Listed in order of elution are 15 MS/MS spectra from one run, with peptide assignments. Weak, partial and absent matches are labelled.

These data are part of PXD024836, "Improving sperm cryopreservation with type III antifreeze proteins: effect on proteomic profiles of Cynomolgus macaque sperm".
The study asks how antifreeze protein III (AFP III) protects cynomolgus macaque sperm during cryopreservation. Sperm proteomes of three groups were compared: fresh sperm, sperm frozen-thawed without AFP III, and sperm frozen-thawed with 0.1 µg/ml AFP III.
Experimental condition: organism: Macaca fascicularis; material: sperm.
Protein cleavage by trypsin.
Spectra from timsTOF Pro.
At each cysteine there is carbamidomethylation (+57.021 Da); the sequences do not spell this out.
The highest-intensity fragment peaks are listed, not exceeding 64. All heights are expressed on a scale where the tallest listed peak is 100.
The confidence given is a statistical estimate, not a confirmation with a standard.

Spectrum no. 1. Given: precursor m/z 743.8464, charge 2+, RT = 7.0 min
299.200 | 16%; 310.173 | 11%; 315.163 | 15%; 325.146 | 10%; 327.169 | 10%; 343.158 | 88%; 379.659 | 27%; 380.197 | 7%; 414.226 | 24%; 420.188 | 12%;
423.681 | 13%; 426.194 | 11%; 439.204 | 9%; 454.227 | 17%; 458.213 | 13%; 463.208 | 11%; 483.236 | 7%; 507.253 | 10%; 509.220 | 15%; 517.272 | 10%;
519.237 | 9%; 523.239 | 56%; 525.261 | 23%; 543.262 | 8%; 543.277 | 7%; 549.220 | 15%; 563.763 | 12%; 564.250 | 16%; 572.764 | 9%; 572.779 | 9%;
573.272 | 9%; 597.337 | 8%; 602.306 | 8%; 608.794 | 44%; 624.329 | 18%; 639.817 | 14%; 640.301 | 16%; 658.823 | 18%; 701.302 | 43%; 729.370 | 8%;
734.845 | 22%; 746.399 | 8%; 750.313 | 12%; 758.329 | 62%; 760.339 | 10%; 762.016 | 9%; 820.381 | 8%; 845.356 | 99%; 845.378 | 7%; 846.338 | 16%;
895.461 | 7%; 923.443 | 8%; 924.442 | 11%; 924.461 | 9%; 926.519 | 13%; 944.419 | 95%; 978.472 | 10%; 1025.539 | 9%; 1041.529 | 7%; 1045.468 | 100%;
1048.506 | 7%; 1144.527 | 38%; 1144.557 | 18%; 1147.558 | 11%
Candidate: GDVAVTVSGHTCQR (99%)
Modified residues: only the fixed ones
Labelled peaks: 315.16 -> a4 | 325.15 -> b4-H2O | 343.16 -> b4 | 463.21 -> y3 | 523.24 -> y9++ | 525.26 -> b6-H2O | 543.28 -> b6 | 563.76 -> y10-H2O++ | 564.25 -> y4 | 572.78 -> y10++ | 624.33 -> b7-H2O | 701.30 -> y5 | 729.37 -> b8 | 734.85 -> precursor-H2O++ | 758.33 -> y6 | 845.38 -> y7 | 923.44 -> b10 | 944.42 -> y8 | 1045.47 -> y9 | 1144.56 -> y10

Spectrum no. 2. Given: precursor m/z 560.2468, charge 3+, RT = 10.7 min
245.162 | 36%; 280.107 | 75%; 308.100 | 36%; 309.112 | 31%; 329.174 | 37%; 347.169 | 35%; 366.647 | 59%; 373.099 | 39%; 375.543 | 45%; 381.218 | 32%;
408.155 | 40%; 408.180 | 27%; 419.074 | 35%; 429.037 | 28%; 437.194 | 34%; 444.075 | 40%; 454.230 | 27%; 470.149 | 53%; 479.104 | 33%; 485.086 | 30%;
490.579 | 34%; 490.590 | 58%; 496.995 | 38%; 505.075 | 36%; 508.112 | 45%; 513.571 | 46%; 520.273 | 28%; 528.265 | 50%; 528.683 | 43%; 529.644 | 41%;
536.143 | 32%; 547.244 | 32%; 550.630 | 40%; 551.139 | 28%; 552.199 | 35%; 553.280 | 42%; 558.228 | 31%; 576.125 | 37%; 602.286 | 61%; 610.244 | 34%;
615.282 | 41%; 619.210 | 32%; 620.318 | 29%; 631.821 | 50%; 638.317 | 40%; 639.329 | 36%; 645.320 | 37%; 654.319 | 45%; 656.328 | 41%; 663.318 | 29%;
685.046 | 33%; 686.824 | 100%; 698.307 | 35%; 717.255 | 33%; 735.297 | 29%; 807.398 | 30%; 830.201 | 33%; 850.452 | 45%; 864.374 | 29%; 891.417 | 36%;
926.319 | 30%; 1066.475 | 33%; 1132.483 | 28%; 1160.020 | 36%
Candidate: CFPGYGM[Oxidation]NVQQHPK (60%)
Labelled peaks: 280.11 -> a2 | 308.10 -> b2 | 381.22 -> y3 | 620.32 -> y5-NH3 | 850.45 -> y7 | 926.32 -> b8-NH3

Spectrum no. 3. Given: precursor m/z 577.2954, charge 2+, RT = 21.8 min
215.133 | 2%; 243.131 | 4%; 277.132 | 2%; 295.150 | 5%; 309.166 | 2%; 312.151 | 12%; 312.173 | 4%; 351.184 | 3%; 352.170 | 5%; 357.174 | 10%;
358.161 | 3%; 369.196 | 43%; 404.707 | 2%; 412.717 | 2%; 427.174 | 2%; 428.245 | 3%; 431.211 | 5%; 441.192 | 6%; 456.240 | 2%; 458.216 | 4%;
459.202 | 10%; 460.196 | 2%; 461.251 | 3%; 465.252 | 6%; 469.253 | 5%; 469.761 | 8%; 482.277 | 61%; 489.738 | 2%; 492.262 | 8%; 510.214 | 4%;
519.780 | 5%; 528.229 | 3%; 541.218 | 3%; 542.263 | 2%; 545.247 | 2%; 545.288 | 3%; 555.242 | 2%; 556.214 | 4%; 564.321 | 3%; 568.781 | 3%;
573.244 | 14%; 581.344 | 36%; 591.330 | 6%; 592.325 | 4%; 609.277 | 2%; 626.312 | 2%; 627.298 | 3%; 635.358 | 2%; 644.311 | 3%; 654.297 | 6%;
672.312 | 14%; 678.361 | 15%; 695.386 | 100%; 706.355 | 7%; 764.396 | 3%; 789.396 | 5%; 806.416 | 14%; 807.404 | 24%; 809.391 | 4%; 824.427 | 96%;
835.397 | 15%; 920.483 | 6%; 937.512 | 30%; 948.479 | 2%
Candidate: DTLENVIGHR (99%)
Modified residues: none
Labelled peaks: 243.13 -> int. LE | 295.15 -> y2-NH3 | 312.15 -> b3-H2O | 312.17 -> y2 | 351.18 -> y3-H2O | 352.17 -> y3-NH3 | 357.17 -> int. LEN | 369.20 -> y3 | 412.72 -> y7++ | 431.21 -> a4 | 441.19 -> b4-H2O | 456.24 -> int. LENV | 458.22 -> int. TLEN | 459.20 -> b4 | 465.25 -> y4-NH3 | 482.28 -> y4 | 519.78 -> y9++ | 545.25 -> a5 | 556.21 -> b5-NH3 | 564.32 -> y5-NH3 | 568.78 -> precursor-NH3++ | 573.24 -> b5 | 581.34 -> y5 | 654.30 -> b6-H2O | 672.31 -> b6 | 678.36 -> y6-NH3 | 695.39 -> y6 | 806.42 -> y7-H2O | 807.40 -> y7-NH3 | 824.43 -> y7 | 920.48 -> y8-NH3 | 937.51 -> y8

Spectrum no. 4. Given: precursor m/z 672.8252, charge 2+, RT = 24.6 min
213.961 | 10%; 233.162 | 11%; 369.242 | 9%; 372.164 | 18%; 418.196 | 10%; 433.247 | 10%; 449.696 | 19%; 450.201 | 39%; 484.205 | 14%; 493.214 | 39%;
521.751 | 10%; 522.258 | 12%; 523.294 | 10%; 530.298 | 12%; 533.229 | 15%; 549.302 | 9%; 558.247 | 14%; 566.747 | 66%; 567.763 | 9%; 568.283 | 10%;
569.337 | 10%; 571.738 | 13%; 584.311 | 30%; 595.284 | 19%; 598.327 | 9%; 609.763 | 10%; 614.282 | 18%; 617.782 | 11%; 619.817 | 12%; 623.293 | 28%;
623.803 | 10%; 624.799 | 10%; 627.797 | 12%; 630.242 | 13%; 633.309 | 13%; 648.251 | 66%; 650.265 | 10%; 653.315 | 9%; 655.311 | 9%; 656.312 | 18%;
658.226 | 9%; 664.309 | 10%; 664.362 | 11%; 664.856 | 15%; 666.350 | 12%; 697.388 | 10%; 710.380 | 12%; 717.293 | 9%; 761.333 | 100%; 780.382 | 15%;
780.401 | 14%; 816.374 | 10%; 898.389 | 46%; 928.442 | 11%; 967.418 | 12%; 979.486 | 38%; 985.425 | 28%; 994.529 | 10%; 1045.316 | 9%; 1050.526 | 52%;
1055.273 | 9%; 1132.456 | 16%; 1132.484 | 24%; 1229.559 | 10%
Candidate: MGKGIPLDDQDR (80%); alternatively MGKGPILDDQDR (10%)
Labelled peaks, assuming the first: 372.16 -> y6-H2O++ | 418.20 -> y3 | 533.23 -> y4 | 584.31 -> b6 | 630.24 -> y5-H2O | 648.25 -> y5 | 664.31 -> precursor-NH3++ | 697.39 -> b7 | 761.33 -> y6

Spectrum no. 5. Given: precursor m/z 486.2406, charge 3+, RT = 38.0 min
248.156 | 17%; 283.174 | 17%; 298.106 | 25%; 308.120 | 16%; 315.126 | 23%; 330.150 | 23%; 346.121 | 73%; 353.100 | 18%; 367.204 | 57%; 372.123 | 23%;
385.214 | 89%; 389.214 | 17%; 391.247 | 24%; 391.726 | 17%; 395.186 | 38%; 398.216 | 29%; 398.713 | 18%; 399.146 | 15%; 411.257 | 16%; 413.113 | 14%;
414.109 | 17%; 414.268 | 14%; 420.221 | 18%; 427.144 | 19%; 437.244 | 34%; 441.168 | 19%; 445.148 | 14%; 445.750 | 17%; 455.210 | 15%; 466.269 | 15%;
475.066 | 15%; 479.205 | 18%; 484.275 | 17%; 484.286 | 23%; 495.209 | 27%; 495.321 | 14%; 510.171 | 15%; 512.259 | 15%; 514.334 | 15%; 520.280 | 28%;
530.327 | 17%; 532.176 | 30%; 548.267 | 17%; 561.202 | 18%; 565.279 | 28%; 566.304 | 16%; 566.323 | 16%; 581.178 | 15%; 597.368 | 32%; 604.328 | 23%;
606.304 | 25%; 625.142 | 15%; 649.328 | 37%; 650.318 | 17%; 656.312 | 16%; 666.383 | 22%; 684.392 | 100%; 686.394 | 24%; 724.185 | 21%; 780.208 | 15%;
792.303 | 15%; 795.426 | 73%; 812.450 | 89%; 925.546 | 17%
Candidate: DAEDTLQSLVHTK (99%)
Modified residues: none
Labelled peaks: 248.16 -> y2 | 298.11 -> b3-H2O | 346.12 -> int. EDT | 367.20 -> y3-H2O | 385.21 -> y3 | 398.22 -> y7-NH3++ | 437.24 -> int. SLVH | 466.27 -> y4-H2O | 484.29 -> y4 | 532.18 -> b5 | 597.37 -> y5 | 666.38 -> y6-H2O | 684.39 -> y6 | 795.43 -> y7-NH3 | 812.45 -> y7 | 925.55 -> y8

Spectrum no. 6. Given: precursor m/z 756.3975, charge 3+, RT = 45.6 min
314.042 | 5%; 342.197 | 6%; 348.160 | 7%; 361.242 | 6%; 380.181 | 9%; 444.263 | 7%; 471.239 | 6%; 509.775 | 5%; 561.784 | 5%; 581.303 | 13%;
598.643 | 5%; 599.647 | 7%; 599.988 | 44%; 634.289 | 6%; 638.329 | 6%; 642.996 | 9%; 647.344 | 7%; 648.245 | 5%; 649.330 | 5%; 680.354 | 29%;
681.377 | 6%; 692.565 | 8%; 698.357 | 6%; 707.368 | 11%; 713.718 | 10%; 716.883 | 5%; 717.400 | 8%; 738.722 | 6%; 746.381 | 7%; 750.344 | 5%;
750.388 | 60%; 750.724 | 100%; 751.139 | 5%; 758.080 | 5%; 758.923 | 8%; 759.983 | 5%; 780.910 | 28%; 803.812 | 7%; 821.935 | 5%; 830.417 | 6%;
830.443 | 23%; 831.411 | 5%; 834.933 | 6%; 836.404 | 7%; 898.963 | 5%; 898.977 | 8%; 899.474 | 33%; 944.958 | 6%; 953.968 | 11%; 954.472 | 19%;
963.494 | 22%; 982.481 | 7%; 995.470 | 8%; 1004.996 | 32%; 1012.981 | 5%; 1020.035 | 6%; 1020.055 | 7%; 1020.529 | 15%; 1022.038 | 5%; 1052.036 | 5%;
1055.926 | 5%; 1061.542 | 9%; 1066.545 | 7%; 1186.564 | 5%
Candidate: EVLEHVEPLRPYESLDTLK (90%)
Modified residues: none
Labelled peaks: 342.20 -> b3 | 361.24 -> y3 | 471.24 -> b4 | 680.35 -> y17+++ | 707.37 -> b6 | 750.39 -> precursor-H2O+++ | 750.72 -> precursor-NH3+++ | 780.91 -> y13++ | 821.94 -> y14-NH3++ | 830.44 -> y14++ | 831.41 -> b14-NH3++ | 836.40 -> b7 | 898.98 -> y15++ | 944.96 -> b16-H2O++ | 953.97 -> b16++ | 954.47 -> y16-H2O++ | 963.49 -> y16++ | 1020.04 -> y17++ | 1052.04 -> b18-H2O++

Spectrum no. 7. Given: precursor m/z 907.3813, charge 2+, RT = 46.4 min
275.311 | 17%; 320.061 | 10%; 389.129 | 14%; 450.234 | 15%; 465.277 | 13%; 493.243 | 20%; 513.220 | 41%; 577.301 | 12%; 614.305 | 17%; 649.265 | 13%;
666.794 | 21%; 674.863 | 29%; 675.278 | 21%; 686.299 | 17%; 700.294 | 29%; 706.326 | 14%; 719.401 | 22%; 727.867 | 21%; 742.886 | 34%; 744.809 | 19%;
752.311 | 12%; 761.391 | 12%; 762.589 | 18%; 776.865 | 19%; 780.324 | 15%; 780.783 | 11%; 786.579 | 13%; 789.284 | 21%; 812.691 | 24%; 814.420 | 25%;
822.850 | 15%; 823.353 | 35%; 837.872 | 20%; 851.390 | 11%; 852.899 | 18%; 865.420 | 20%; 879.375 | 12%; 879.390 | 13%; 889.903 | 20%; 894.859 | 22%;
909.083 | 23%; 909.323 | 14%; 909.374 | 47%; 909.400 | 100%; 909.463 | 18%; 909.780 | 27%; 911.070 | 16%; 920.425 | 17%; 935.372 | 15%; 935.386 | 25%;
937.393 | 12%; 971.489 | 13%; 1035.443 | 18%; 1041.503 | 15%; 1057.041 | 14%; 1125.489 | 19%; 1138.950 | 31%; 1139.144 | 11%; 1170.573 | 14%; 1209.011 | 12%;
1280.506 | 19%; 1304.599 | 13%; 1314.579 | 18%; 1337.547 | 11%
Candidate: TDIFGDMVCAGDAQGEK (90%)
Modified residues: only the fixed ones
Labelled peaks: 686.30 -> y7-H2O | 780.32 -> b7 | 851.39 -> a8 | 879.39 -> b8 | 935.39 -> y9 | 1280.51 -> y12 | 1337.55 -> y13

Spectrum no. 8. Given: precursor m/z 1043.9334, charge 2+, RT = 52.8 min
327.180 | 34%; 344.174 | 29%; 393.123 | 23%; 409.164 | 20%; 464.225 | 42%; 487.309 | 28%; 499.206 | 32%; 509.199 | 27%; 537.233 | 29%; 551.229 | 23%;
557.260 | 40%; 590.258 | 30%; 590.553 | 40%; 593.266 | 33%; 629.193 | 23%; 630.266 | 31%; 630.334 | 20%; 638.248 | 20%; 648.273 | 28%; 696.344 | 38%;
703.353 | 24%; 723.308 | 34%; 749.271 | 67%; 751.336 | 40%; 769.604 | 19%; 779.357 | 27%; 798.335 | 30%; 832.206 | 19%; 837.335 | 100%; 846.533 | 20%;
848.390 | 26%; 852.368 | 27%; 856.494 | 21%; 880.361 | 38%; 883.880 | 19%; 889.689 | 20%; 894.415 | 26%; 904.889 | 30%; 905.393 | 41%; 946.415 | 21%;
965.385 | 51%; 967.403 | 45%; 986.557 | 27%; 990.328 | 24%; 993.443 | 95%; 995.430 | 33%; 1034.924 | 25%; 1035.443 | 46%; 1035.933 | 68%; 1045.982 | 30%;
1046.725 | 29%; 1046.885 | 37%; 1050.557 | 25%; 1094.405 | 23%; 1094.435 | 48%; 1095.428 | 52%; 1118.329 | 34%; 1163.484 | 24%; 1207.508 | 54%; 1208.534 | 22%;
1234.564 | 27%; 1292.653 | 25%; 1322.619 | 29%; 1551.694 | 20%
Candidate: FMEETELLEQDEESAMR (99%)
Modified residues: none
Labelled peaks: 464.23 -> y4 | 593.27 -> y5 | 638.25 -> b5 | 749.27 -> b6-H2O | 837.34 -> y7 | 852.37 -> a7 | 880.36 -> b7 | 904.89 -> y15++ | 905.39 -> y15++ iso1 | 965.39 -> y8 | 993.44 -> b8 | 1034.92 -> precursor-H2O++ | 1035.44 -> precursor-NH3++ | 1094.44 -> y9 | 1207.51 -> y10

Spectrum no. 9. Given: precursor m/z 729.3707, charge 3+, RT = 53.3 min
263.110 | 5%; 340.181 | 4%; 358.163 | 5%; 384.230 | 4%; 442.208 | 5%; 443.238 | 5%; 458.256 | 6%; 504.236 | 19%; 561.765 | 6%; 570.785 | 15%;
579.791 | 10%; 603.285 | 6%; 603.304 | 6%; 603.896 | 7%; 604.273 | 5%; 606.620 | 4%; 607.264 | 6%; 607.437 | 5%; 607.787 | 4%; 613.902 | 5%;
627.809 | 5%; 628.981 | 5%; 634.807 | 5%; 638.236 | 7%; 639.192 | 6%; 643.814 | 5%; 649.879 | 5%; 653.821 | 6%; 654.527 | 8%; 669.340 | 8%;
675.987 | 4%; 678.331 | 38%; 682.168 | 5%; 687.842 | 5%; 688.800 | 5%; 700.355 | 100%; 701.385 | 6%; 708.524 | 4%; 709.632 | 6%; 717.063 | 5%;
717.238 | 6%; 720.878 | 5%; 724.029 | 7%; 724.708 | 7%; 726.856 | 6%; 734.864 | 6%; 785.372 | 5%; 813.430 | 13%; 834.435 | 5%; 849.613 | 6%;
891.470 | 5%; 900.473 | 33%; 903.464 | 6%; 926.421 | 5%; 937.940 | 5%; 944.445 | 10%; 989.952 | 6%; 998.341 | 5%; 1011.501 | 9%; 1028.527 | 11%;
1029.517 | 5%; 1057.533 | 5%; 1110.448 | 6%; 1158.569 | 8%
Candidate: LTDKELEDLTQSLPVGADNK (90%)
Modified residues: none
Labelled peaks: 458.26 -> b4 | 504.24 -> y5 | 570.79 -> b10-H2O++ | 579.79 -> b10++ | 603.30 -> y6 | 643.81 -> b11++ | 678.33 -> b12-H2O++ | 700.36 -> y7 | 734.86 -> y14-H2O++ | 813.43 -> y8 | 900.47 -> y9 | 944.45 -> b8 | 1011.50 -> y10-NH3 | 1028.53 -> y10 | 1057.53 -> b9 | 1158.57 -> b10

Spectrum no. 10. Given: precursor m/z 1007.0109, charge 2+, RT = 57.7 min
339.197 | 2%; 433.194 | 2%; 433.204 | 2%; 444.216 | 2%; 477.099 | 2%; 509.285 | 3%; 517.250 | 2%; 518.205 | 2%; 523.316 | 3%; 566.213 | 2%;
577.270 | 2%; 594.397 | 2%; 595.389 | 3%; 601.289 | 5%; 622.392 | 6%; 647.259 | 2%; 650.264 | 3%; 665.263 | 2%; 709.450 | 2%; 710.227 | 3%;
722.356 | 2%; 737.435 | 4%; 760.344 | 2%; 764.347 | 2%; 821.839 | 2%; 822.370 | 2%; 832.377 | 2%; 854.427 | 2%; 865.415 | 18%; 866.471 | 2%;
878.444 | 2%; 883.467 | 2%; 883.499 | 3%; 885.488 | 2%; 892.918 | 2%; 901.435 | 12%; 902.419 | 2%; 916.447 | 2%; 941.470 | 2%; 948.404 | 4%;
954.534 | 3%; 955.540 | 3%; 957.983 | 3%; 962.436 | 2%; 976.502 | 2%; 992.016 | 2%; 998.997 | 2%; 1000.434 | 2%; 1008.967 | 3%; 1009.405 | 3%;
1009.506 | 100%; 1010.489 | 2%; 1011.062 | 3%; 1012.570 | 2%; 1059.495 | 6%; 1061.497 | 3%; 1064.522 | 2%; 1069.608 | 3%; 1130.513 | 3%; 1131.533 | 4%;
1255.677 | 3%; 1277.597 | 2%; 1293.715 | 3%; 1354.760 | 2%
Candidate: VLAPQINFAPEIASEEER (90%)
Modified residues: none
Labelled peaks: 433.20 -> y3 | 594.40 -> a6 | 622.39 -> b6 | 865.42 -> y15++ | 866.47 -> b8-NH3 | 883.50 -> b8 | 954.53 -> b9 | 962.44 -> y8 | 1059.50 -> y9 | 1130.51 -> y10 | 1277.60 -> y11 | 1293.72 -> b12

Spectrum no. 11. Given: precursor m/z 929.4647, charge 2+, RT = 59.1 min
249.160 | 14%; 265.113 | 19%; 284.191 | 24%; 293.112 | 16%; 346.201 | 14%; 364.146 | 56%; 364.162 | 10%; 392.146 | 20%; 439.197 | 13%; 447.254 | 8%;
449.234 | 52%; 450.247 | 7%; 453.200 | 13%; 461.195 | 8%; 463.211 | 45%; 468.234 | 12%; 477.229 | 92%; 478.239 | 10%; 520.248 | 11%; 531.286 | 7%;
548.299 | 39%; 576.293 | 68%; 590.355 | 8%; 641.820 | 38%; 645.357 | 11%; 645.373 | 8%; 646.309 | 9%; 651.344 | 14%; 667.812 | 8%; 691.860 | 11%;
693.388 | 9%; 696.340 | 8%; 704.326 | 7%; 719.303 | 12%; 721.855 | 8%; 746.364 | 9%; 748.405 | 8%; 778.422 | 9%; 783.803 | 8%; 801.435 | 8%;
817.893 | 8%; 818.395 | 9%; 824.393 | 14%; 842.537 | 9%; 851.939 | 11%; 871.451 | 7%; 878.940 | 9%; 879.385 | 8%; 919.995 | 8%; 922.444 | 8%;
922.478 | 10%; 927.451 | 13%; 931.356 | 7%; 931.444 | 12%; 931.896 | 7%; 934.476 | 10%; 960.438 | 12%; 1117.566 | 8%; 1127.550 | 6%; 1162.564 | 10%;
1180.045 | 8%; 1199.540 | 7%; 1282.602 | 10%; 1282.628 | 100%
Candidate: YEALVPGSINYALEYR (90%)
Modified residues: none
Labelled peaks: 265.11 -> a2 | 284.19 -> int. ALV | 293.11 -> b2 | 364.15 -> b3 | 449.23 -> a4 | 477.23 -> b4 | 548.30 -> a5 | 576.29 -> b5 | 641.82 -> y11++ | 651.34 -> y5 | 1282.63 -> y11

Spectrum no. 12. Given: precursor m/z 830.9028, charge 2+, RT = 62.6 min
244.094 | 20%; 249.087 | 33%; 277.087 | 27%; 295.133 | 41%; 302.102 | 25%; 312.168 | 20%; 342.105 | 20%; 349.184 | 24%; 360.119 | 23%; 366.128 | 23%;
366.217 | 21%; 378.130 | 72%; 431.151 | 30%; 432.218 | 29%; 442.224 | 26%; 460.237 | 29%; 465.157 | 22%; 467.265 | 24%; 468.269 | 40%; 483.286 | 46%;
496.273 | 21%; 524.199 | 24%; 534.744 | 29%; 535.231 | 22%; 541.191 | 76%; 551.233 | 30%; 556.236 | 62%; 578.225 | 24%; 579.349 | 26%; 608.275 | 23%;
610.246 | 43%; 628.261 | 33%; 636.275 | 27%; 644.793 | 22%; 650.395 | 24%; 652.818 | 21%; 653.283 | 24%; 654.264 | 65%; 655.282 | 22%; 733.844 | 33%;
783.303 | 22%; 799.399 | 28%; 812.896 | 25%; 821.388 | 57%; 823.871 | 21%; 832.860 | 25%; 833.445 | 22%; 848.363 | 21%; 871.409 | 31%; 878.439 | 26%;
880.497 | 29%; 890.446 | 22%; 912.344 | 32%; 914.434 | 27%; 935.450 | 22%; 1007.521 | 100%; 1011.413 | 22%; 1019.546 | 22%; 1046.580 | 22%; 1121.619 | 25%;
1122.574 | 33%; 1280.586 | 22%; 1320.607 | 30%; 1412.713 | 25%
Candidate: TM[Oxidation]EYLEEVAITFAK (90%)
Modified residues: oxidation on M2
Labelled peaks: 249.09 -> b2 | 360.12 -> b3-H2O | 366.22 -> y7-H2O++ | 378.13 -> b3 | 541.19 -> b4 | 579.35 -> y5 | 636.28 -> b5-H2O | 650.40 -> y6 | 654.26 -> b5 | 783.30 -> b6 | 848.36 -> b7-CH4SO | 912.34 -> b7 | 1007.52 -> y9 | 1011.41 -> b8 | 1412.71 -> y12

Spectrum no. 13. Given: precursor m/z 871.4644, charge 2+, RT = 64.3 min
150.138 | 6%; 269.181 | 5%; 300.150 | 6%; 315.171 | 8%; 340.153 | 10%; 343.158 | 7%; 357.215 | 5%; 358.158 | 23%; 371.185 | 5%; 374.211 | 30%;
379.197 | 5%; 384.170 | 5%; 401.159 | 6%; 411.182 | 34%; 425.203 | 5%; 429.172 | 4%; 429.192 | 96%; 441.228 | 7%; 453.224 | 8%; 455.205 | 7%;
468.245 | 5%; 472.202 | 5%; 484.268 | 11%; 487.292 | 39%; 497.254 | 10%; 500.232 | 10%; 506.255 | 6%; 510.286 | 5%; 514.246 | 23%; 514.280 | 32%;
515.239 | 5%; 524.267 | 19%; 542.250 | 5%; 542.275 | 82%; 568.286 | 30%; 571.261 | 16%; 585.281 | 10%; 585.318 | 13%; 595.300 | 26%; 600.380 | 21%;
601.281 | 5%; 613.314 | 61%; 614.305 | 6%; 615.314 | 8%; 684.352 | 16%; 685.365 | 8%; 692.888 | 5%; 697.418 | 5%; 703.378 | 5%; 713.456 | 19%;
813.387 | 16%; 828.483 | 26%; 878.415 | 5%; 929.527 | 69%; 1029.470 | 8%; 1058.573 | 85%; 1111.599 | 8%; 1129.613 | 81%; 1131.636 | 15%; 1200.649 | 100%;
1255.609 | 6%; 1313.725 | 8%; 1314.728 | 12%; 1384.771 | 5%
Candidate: EVEALAAETDLLLAQR (99%)
Modified residues: none
Labelled peaks: 300.15 -> int. VEA | 340.15 -> b3-H2O | 358.16 -> b3 | 374.21 -> y3 | 411.18 -> b4-H2O | 429.19 -> b4 | 487.29 -> y4 | 514.28 -> a5 | 524.27 -> b5-H2O | 542.28 -> b5 | 585.32 -> a6 | 595.30 -> b6-H2O | 600.38 -> y5 | 613.31 -> b6 | 684.35 -> b7 | 692.89 -> y13++ | 713.46 -> y6 | 813.39 -> b8 | 828.48 -> y7 | 929.53 -> y8 | 1029.47 -> b10 | 1058.57 -> y9 | 1111.60 -> y10-H2O | 1129.61 -> y10 | 1200.65 -> y11 | 1255.61 -> b12 | 1313.73 -> y12 | 1314.73 -> y12 iso1 | 1384.77 -> y13

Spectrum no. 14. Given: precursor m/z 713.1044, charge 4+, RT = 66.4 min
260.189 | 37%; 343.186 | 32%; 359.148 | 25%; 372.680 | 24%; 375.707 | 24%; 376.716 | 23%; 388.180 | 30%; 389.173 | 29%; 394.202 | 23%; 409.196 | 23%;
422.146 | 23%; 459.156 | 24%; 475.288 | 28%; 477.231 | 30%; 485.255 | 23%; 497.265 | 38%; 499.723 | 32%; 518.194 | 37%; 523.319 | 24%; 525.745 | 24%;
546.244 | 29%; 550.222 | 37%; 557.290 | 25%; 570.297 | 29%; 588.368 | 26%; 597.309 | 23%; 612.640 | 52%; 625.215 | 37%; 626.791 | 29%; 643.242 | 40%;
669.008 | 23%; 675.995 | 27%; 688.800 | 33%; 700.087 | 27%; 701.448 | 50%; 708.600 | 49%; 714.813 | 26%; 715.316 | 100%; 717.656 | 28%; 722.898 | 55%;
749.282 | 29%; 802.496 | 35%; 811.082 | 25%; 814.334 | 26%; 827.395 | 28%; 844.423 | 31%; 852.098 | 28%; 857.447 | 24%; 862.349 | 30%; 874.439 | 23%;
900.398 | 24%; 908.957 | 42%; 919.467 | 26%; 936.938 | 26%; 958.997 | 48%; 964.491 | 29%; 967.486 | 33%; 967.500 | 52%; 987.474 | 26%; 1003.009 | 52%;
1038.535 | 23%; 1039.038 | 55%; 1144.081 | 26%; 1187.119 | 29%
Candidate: TCGTGPSLAAVFEDDKNFHTIISQIK (90%)
Modified residues: only the fixed ones
Labelled peaks: 459.16 -> b5-H2O | 475.29 -> y4 | 588.37 -> y5 | 643.24 -> b7-H2O | 669.01 -> y17+++ | 701.45 -> y6 | 708.60 -> precursor-H2O++++ | 802.50 -> y7 | 844.42 -> y14++ | 908.96 -> y15-H2O++ | 959.00 -> y16-NH3++ | 967.50 -> y16++ | 1003.01 -> y17++ | 1038.54 -> y18++ | 1039.04 -> y18++ iso1 | 1187.12 -> y21++

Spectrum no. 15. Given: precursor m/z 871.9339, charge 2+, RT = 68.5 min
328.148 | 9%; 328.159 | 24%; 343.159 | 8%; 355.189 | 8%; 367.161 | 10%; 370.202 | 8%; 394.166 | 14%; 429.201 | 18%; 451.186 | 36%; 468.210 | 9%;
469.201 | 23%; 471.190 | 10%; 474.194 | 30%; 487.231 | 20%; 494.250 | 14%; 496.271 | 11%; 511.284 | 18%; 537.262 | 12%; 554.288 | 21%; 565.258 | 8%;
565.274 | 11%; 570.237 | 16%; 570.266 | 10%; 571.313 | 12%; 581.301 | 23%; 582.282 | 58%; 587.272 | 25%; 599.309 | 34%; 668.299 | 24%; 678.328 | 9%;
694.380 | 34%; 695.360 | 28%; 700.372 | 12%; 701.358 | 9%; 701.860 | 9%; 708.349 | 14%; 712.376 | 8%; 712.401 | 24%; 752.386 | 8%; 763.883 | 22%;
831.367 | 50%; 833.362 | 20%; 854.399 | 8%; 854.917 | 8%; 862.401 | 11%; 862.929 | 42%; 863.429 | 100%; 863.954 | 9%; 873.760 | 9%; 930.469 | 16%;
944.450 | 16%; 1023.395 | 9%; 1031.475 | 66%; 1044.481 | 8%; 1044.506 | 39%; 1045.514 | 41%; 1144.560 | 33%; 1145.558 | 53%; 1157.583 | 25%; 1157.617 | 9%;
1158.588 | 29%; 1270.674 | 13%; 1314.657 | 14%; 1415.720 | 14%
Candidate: QAQTGIISLYDCVFK (99%)
Modified residues: only the fixed ones
Labelled peaks: 328.16 -> b3 | 429.20 -> b4 | 468.21 -> b5-H2O | 469.20 -> b5-NH3 | 571.31 -> a6 | 581.30 -> b6-H2O | 582.28 -> b6-NH3 | 599.31 -> b6 | 668.30 -> y5 | 694.38 -> b7-H2O | 695.36 -> b7-NH3 | 708.35 -> y12++ | 712.40 -> b7 | 763.88 -> y13-NH3++ | 831.37 -> y6 | 862.93 -> precursor-H2O++ | 863.43 -> precursor-NH3++ | 944.45 -> y7 | 1031.48 -> y8 | 1144.56 -> y9 | 1314.66 -> y11 | 1415.72 -> y12